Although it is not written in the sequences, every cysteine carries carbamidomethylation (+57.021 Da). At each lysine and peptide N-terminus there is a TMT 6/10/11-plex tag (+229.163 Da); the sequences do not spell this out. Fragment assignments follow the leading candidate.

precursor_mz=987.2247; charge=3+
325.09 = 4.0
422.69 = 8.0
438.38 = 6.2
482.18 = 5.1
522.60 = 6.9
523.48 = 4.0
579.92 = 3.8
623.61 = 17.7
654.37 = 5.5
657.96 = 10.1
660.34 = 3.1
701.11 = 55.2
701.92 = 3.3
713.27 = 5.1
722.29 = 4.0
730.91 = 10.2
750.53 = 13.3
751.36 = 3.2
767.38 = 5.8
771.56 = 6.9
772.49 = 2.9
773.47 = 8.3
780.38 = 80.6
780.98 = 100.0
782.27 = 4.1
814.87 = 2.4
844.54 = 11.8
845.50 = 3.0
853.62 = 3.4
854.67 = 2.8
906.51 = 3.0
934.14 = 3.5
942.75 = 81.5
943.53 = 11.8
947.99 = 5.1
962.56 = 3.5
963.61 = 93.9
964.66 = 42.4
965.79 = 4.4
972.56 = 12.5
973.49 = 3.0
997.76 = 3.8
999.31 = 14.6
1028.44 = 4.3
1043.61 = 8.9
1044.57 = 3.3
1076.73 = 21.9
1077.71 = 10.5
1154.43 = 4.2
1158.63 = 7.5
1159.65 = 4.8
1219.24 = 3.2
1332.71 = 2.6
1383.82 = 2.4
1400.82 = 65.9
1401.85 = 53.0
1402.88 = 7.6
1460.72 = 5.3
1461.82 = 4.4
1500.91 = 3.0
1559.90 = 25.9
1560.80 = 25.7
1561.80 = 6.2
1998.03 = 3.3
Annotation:
963.61: y6
942.75: b16++
780.38: b13++
1400.82: y10
701.11: y10++
1401.85: y10 isotope
964.66: y6 isotope
1559.90: b13
1560.80: b13 isotope
1076.73: y7
623.61: b10++
999.31: b17++
750.53: y11++
972.56: b7
844.54: b6
1077.71: y7 isotope
730.91: b12++
657.96: b11-H2O++
1043.61: b8
773.47: b5
1158.63: b9
771.56: b13-H2O++
767.38: y4
654.37: y3
1460.72: b12
1159.65: b9 isotope
1461.82: b12 isotope
1044.57: b8 isotope
1219.24: b21++
660.34: b4
845.50: b6 isotope
973.49: b7 isotope
1332.71: b11
1383.82: y10-NH3
Candidate: VTTELAQADSSQVPNLIPVLMFK (99%)
Modifications: only the fixed ones
Calculated monoisotopic mass: 2958.6506 Da
Precursor error: +0.6 ppm
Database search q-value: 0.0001
Protein's organism: Homo sapiens
Measured neutral mass: 2958.652 Da
Residues whose order the peaks leave open: V1-E4, P14-L16, P18-V19, F22-K23

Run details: Sample from Homo sapiens. Proteins were cut into peptides with trypsin. These are CID spectra acquired on Orbitrap Fusion Lumos. Low-resolution MS/MS; allow 0.5 m/z on fragment masses.